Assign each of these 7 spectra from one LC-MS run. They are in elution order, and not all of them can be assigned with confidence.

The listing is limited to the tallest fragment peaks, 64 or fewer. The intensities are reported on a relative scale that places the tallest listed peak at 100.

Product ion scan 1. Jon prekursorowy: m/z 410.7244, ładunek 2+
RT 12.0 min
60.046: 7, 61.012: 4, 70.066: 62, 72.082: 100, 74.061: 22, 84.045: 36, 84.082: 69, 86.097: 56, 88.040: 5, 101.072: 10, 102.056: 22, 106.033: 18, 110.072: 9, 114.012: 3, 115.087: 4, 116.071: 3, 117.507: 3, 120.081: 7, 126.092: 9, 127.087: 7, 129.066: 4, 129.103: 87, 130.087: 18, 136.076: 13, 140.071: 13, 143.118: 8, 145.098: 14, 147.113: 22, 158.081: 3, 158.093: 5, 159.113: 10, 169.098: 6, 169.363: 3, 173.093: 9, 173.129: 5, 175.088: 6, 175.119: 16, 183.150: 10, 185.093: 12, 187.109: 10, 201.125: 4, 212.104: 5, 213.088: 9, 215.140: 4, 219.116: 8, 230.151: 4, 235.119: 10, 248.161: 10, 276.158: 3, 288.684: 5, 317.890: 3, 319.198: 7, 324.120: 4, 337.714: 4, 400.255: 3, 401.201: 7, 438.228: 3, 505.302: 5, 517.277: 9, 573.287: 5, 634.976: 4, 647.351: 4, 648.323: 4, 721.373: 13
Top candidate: VSESVATK (90%)
Modifications: none; Protein: RNA polymerase II subunit A C-terminal domain phosphatase (FUG_LOCUS562529, A0A2H3GSQ0); Location: 137-144
Fragment matches: imm. S at 60.046 | imm. V at 72.082 | imm. T at 74.061 | imm. E-18 at 84.045 | imm. K-17 at 84.082 | imm. E at 102.056 | y(1)-18 at 129.103 | y(1)-17 at 130.087 | y(1) at 147.113 | a(2) at 159.113 | b(2)-18 at 169.098 | b(2) at 187.109 | y(4)-17^2 at 201.125 | y(2)-18 at 230.151 | y(2) at 248.161 | y(3) at 319.198 | y(4)-18 at 400.255 | y(5) at 505.302 | b(6) at 573.287 | y(7) at 721.373

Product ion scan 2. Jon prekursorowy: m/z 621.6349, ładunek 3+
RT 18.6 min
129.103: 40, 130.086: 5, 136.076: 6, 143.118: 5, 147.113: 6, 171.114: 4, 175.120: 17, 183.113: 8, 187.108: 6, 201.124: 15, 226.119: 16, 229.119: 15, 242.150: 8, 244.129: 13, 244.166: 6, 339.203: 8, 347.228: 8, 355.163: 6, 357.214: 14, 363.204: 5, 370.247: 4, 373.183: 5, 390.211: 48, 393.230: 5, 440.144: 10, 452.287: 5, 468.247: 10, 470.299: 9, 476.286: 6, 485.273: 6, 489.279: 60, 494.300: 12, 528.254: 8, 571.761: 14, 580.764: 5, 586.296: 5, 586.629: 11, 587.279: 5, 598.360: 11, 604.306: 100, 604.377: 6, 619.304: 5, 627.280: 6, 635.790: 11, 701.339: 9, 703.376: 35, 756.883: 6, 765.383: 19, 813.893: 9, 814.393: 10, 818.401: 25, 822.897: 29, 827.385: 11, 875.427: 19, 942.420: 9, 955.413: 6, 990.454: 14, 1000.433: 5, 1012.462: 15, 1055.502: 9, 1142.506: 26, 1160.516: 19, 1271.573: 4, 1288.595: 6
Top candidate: no confident match

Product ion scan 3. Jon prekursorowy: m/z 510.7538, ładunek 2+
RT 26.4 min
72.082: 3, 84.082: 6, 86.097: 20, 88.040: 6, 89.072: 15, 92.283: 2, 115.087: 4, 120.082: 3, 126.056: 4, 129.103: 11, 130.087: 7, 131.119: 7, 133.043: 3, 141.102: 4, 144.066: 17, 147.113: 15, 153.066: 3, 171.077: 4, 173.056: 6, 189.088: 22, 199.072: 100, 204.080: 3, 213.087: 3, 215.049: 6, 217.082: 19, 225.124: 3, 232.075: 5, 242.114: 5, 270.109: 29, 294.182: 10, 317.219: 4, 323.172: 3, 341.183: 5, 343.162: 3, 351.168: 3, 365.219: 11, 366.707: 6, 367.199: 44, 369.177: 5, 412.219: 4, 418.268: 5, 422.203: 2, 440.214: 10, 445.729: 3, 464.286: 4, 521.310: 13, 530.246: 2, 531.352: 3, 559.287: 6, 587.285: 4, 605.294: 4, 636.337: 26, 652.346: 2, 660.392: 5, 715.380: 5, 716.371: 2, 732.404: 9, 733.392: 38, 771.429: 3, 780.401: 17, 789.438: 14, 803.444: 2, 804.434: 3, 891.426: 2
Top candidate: AC[Carbamidomethyl]EELTGIK (90%)
Modifications: carbamidomethylation on C2; Protein: Short-chain dehydrogenase chry4 (chry4, I1S3L0); Location: 247-255
Fragment matches: imm. K-17 at 84.082 | imm. L/I at 86.097 | y(1)-18 at 129.103 | y(1)-17 at 130.087 | imm. C(cam) at 133.043 | y(1) at 147.113 | a(2) at 204.080 | b(2) at 232.075 | y(3) at 317.219 | y(4) at 418.268 | y(5) at 531.352 | y(6) at 660.392 | y(7)-18 at 771.429 | y(7) at 789.438

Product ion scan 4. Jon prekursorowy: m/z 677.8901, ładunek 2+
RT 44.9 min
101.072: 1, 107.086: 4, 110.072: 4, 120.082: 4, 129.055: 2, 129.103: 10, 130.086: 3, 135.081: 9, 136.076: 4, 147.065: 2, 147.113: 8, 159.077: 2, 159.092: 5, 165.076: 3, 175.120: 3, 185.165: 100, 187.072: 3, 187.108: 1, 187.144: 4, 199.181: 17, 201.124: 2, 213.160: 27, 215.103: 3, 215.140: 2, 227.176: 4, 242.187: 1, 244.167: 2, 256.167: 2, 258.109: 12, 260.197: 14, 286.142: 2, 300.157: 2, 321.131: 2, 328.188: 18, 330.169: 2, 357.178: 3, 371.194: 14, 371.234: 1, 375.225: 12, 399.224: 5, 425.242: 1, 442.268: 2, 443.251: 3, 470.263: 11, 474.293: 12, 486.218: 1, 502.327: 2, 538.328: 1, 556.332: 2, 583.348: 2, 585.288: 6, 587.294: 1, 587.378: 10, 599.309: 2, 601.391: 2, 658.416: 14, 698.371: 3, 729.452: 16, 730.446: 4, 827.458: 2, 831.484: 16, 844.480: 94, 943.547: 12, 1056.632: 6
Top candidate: not identified

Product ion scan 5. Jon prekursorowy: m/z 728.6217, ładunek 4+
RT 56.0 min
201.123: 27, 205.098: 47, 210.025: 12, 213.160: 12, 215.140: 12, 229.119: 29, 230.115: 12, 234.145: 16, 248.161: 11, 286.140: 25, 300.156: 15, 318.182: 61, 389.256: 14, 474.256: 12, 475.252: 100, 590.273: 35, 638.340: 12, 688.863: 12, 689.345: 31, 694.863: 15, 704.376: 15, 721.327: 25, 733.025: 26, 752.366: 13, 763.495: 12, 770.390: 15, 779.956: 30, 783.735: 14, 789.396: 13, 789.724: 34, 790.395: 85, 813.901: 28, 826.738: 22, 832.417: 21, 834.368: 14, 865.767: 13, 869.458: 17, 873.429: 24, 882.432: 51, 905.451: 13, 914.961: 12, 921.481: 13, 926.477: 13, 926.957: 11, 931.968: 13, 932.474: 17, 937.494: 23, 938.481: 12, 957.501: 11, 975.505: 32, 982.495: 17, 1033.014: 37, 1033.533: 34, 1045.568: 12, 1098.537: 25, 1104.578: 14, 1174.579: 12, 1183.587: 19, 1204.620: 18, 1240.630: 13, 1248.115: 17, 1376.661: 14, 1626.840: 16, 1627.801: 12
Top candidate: not identified

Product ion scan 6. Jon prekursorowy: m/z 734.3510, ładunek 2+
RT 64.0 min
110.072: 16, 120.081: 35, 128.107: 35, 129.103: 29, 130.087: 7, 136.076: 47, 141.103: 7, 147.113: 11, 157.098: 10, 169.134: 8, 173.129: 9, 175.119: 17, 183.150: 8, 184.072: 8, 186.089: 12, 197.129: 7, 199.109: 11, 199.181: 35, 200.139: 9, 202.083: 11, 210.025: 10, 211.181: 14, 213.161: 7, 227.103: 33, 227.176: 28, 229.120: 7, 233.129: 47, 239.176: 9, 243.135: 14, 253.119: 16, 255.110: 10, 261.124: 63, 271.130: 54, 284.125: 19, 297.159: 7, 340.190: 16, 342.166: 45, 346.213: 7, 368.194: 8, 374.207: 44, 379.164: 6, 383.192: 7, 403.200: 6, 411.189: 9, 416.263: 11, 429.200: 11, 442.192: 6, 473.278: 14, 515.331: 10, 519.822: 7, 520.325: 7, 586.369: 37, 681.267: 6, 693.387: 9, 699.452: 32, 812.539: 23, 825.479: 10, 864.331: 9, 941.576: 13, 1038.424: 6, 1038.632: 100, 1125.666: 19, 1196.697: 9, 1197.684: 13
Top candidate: not identified

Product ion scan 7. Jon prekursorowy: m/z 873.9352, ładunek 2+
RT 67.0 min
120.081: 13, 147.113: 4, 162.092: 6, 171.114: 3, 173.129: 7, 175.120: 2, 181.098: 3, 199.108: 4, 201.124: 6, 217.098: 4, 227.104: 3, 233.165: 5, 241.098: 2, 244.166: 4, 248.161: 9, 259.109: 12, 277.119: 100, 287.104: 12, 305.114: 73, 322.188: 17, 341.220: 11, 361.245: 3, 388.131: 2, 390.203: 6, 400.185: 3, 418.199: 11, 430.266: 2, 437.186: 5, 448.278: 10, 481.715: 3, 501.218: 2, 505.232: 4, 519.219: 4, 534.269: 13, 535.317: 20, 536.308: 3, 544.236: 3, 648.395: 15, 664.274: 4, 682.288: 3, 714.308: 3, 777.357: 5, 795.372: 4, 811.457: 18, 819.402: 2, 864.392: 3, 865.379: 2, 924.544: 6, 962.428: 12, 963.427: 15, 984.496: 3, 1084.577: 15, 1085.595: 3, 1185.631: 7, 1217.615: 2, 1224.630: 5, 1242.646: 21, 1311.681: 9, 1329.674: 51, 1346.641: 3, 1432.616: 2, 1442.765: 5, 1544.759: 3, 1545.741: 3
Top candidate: none found

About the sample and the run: Sample from Fusarium graminearum. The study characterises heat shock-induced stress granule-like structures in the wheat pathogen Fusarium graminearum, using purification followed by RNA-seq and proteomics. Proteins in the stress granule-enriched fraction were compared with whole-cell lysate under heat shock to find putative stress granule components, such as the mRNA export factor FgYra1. Sample details: extract: stress granule-enriched fraction. For digestion, trypsin was used. These spectra were measured on Q Exactive.